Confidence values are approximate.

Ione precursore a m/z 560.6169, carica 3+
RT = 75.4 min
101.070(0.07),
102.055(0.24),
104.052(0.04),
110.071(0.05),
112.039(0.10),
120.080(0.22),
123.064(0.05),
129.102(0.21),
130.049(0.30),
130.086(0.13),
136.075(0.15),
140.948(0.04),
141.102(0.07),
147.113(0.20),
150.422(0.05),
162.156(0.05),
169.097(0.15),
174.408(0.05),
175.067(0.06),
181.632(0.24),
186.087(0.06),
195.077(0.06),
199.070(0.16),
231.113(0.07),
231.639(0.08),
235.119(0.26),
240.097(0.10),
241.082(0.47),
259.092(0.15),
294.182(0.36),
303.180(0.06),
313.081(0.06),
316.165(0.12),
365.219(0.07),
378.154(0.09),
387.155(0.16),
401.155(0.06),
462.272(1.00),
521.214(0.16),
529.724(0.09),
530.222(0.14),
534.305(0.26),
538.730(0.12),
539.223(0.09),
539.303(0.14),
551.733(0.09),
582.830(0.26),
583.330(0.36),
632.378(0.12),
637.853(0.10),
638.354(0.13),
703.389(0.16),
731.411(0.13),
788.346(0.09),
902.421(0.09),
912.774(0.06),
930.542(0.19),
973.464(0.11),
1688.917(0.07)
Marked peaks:
ion	m/z
y1+ +K	147.113
y2+ +F	294.182
y3+ +A	365.219
y4+ +P	462.272
y4++	231.639
y6+ +AV	632.378
y9+ +ANL	930.542
y10++ +H	534.305
y11++ +P	582.830
b1+ +[Acetyl]-S	130.049
b2+ +E	259.092
y1-H2O+	129.102
y1-NH3+	130.086
b2-H2O+	241.082
a1+	102.055
internal PA-CO	141.102
internal PA	169.097
internal AN	186.087
internal PH	235.119
internal PAF	316.165
Q immonium	101.070
H immonium	110.071
F immonium	120.080
y11++ 13C	583.330
Top hit: [Acetyl]-SEEQPHANLAVPAFK, probability 0.99
Modifications: acetylation on the N-terminus | Formula: C75H114N20O24 | Calculated mass: 1678.8315 Da | Mass error: -1.6 ppm | Matched intensity: 61% | Backbone bonds with an ion: 10 of 14 | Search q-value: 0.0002 | Neutral mass: 1678.829 Da | Order not fixed by the main ion series: E3-Q4, A7-L9, A10-V11

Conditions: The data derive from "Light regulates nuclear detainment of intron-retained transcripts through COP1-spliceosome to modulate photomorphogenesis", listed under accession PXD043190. The sample comes from Arabidopsis thaliana. Sample conditions: genotype: DCS1 overexpression (YFP tag); treatment: immunoprecipitation bait DCS1 (YFP tag). The protein sample was treated with trypsin for digestion. Fragment spectra were generated by HCD and measured on Orbitrap Fusion.